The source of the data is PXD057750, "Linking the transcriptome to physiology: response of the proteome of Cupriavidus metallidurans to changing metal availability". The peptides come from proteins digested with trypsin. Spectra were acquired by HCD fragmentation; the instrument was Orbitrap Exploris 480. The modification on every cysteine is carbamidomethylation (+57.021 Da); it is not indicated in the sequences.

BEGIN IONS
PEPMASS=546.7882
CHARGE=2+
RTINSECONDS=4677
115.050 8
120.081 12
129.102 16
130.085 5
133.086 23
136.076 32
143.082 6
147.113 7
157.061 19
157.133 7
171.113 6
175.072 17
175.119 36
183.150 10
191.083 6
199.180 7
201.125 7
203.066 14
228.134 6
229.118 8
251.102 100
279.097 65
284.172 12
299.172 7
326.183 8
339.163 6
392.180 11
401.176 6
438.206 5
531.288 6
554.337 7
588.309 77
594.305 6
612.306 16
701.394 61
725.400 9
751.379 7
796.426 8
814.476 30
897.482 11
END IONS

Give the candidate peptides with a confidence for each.
* DYLLGLQDR: very strong, 99%

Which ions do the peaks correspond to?
* 251.10 = a2
* 588.31 = y5
* 279.10 = b2
* 701.39 = y6
* 175.12 = y1
* 136.08 = Y immonium
* 814.48 = y7
* 392.18 = b3
* 299.17 = int GLQ
* 401.18 = y3-NH3
* 171.11 = int LG
* 531.29 = y4